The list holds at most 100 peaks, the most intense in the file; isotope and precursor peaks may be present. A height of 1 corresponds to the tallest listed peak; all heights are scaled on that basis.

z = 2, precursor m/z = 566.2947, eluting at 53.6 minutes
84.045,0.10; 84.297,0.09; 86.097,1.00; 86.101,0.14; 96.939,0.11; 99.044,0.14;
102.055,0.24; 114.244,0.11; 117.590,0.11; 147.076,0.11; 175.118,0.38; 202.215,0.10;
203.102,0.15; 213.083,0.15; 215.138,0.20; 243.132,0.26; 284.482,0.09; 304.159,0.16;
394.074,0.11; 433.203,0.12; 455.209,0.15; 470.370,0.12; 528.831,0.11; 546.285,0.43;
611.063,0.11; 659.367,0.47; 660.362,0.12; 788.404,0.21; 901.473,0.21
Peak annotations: 84.045: Imm-E-H2O, 86.097: Imm-L/I, 102.055: a(1), 175.118: y(1), 203.102: a(2), 213.083: b(2)-H2O, 215.138: TL internal, 243.132: LE internal, 304.159: y(2), 433.203: y(3), 455.209: b(4)-H2O, 546.285: y(4), 659.367: y(5), 788.404: y(6)
Assignment: ETLEILEER
Confidence in the match: 99%
PTMs: none
Elemental formula: C48H82N12O19
Backbone bonds with an ion: 6 of 8
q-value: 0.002
Organism: Nitrospira moscoviensis
Measured neutral mass: 1130.575 Da
Order taken from the database: E1-L3

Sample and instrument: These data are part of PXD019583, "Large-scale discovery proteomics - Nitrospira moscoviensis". Organism: Nitrospira moscoviensis. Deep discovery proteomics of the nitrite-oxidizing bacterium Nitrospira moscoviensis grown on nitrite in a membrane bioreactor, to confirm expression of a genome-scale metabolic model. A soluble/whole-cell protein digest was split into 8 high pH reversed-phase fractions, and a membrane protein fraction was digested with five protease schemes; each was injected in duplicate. Experimental condition: run type: fraction series; strain: M-1; genome: NZ_CP011801.1; material: cells; medium: NOB mineral salts medium with nitrite; setting: membrane bioreactor, steady state; extract: soluble protein fraction, high pH reversed-phase fractionated; fraction: high pH fraction 1. The digestion used trypsin. Instrument used: Q Exactive.